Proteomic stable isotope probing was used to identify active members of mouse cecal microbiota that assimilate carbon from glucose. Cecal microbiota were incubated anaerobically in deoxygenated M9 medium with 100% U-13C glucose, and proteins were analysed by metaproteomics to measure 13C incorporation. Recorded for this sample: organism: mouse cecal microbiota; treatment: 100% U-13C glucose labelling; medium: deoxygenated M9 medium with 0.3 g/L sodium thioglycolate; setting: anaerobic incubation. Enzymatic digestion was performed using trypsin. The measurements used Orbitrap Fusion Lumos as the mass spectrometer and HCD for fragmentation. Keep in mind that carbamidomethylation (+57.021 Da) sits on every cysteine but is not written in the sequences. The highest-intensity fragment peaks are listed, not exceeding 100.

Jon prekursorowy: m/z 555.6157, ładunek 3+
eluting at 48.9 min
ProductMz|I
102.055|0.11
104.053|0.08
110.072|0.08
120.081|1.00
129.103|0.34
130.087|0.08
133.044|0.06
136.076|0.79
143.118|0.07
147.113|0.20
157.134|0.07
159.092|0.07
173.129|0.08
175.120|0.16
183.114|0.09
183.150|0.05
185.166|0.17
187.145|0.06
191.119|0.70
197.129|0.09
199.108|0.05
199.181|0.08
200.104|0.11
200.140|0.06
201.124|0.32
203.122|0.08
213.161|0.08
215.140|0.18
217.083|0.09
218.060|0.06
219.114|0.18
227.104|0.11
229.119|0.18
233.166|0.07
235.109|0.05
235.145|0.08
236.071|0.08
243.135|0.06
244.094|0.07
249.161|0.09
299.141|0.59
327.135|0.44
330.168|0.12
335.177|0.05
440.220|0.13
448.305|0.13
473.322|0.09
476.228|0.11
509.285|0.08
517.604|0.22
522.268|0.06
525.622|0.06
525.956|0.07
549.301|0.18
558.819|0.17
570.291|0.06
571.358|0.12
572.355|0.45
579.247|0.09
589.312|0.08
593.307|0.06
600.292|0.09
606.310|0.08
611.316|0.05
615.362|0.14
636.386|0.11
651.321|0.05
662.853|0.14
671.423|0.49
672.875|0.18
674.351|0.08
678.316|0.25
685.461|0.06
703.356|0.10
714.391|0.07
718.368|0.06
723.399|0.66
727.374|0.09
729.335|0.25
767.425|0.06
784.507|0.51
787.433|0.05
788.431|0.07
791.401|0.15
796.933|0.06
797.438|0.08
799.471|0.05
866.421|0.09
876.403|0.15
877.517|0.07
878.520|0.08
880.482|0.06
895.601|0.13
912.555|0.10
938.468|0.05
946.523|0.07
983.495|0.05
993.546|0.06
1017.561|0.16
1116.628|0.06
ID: GGPELDLSEMYAVRK
Match confidence: fairly high
Calculated mass: 1663.8240 Da; Mass error: +0.8 ppm; Intensity explained: 18%; Observed mass: 1663.825 Da
Ion assignments: 147.113: y1 +K, 473.322: y4 +AVR, 636.386: y5 +Y, 767.425: y6 +M, 983.495: y8 +SE, 606.310: y10 2+ +DL, 662.853: y11 2+ +L, 727.374: y12 2+ +E, 517.604: y13 3+ +P, 129.103: y1-H2O, 130.087: y1-NH3, 440.220: y7-NH3 2+, 718.368: y12-H2O 2+, 102.055: E immonium, 104.053: M immonium, 136.076: Y immonium